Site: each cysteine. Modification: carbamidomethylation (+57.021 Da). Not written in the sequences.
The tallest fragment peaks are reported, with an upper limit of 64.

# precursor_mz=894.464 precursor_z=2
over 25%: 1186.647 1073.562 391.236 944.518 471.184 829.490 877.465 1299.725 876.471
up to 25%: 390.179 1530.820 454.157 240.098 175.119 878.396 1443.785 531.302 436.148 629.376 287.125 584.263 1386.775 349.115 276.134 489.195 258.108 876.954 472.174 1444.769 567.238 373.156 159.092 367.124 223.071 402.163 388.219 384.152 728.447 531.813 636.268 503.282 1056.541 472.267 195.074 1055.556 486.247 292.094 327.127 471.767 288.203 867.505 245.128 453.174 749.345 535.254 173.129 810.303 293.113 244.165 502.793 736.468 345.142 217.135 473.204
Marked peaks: y10 = 1186.647 | y9 = 1073.562 | y8 = 944.518 | b5-H2O = 471.184 | y7 = 829.490 | y11 = 1299.725 | y14 = 1530.820 | b2-H2O = 240.098 | y1 = 175.119 | y13 = 1443.785 | y5 = 629.376 | b6-H2O = 584.263 | y12 = 1386.775 | b5 = 489.195 | b2 = 258.108 | b5-NH3 = 472.174 | b4 = 402.163 | b4-H2O = 384.152 | y6 = 728.447 | y9-NH3 = 1056.541 | y9-H2O = 1055.556 | b3-H2O = 327.127 | y2 = 288.203 | b3 = 345.142
Rank 1: (ac)-QSSGSIIEDTVNNLIR
Confidence: 0.85
Runners-up: none of these (prob. 0.15)
Mods: acetylation on the N-terminus; Formula: C74H126N22O29; Theoretical neutral mass: 1786.9061 Da; Intensity explained: 54%; Bonds covered: 12 of 15; Precursor neutral mass: 1786.913 Da; Residues the ladder does not order: Q1-S2, N12-L14

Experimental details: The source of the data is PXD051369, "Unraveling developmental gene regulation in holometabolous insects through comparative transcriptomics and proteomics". The sample analysed here came from Bombyx mori. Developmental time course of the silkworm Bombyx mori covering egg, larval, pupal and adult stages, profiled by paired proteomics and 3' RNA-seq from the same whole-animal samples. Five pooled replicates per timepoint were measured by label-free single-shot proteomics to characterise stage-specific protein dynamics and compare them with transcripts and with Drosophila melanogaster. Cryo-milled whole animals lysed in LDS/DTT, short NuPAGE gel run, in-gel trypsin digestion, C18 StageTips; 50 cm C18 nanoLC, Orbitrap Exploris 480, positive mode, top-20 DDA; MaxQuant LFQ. Experimental condition: material: whole animal; time: egg, freshly laid (white); stage: egg. The peptides come from proteins digested with trypsin. Precursors were fragmented using HCD; instrument: Orbitrap Exploris 480.